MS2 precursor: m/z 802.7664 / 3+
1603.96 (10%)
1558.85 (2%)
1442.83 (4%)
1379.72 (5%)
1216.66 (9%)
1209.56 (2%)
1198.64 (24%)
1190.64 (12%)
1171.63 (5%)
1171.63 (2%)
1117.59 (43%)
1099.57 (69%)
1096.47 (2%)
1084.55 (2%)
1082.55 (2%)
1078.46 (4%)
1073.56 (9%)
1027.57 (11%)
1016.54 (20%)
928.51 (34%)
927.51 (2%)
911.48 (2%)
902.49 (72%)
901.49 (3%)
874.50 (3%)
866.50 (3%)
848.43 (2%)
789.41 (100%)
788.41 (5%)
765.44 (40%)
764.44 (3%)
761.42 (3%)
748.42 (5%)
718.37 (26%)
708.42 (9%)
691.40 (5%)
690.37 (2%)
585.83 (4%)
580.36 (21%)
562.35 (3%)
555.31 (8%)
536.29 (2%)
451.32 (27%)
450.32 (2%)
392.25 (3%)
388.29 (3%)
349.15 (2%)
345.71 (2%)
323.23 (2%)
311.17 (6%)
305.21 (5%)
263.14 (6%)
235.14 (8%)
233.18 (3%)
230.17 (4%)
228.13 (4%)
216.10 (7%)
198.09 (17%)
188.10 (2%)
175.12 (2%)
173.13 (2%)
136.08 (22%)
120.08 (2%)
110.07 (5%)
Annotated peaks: y1 +K(tmtpro) = 451.32 | y2 +E = 580.36 | y3 +Q = 708.42 | y4 +G = 765.44 | y5 +Y = 928.51 | y6 +V = 1027.57 | y7 +Y = 1190.64 | b1 +(tmtpro)-S = 392.25 | b2 +Y = 555.31 | b3 +Y = 718.37 | b4 +A = 789.41 | b5 +I = 902.49 | b6 +N = 1016.54 | b7 +T = 1117.59 | b8 +V = 1216.66 | b9 +Y = 1379.72 | y2-H2O = 562.35 | y3-NH3 = 691.40 | y3-H2O^2 = 345.71 | y4-NH3 = 748.42 | y5-NH3 = 911.48 | b7-H2O = 1099.57 | b8-H2O = 1198.64 | a4 = 761.42 | a5 = 874.50 | NT-CO internal = 188.10 | NT-H2O internal = 198.09 | NT internal = 216.10 | IN internal = 228.13 | VY-CO internal = 235.14 | VY internal = 263.14 | YGQ internal = 349.15 | immonium Y = 136.08 | tag ion = 305.21
Potential peptides:
1. (tmtpro)-SYYAINTVYVYGQEK(tmtpro) [99%]
Modified residues: a TMTpro tag on the N-terminus and a TMTpro tag on K15; Elemental formula: C100[13C]14H170N20[15N]4O32; Explained intensity: 87%; From protein: Mitochondrial Rho GTPase (Rhot1, A1L1L6); Taxon: Rattus norvegicus; Neutral mass: 2405.277 Da

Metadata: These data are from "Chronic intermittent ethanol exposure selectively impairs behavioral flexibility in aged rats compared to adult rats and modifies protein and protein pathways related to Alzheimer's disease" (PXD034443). Organism: Rattus norvegicus. Experimental condition: material: hippocampus; time: aged (70 weeks old at start); tmt mix: ethanol gavage and water gavage rats; fraction: 9. Protein digestion was performed with trypsin. Note that the instrument was Q Exactive HF.